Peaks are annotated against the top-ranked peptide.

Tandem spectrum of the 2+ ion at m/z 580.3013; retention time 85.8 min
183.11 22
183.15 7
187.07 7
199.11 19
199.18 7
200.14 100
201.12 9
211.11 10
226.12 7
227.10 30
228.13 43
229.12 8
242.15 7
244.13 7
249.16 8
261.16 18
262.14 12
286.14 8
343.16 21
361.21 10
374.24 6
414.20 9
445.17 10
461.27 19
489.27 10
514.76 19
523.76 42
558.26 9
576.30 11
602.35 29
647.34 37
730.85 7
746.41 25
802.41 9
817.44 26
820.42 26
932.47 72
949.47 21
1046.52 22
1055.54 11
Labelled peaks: {"y2": 261.16, "y3": 374.24, "y4": 461.27, "y5": 576.30, "y6": 647.34, "y7": 746.41, "y8": 817.44, "y9": 932.47, "b2": 228.13, "b3": 343.16, "b4": 414.20, "y2-17": 244.13, "b2-17": 211.11, "a2": 200.14, "int SL-18": 183.11, "int DA": 187.07, "int SL": 201.12, "int LD": 229.12, "int AVA": 242.15, "int DAV": 286.14}
Best match: NLDAVADSLNK
Reliability: confident, 99%
Competing matches: none
Calculated mass: 1158.5881 Da
Intensity explained: 59%
Backbone bonds with an ion: 8 of 10
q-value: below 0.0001
Source protein: Small ribosomal subunit protein uS4 (rpsD, P59129)
Taxon: Chlorobaculum tepidum
Precursor neutral mass: 1158.588 Da
Residues the ladder does not order: N1-L2, N10-K11

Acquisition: organism=Chlorobaculum tepidum TLS. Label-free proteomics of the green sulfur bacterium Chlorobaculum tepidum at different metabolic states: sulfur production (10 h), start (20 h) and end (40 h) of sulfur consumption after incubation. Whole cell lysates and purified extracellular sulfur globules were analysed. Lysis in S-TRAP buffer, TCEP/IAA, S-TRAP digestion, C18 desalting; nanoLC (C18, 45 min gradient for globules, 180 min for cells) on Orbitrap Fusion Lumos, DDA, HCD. Recorded for this sample: material: whole cell lysate; time: 40 hours post incubation. Digestion protease: trypsin. Precursors were fragmented using HCD.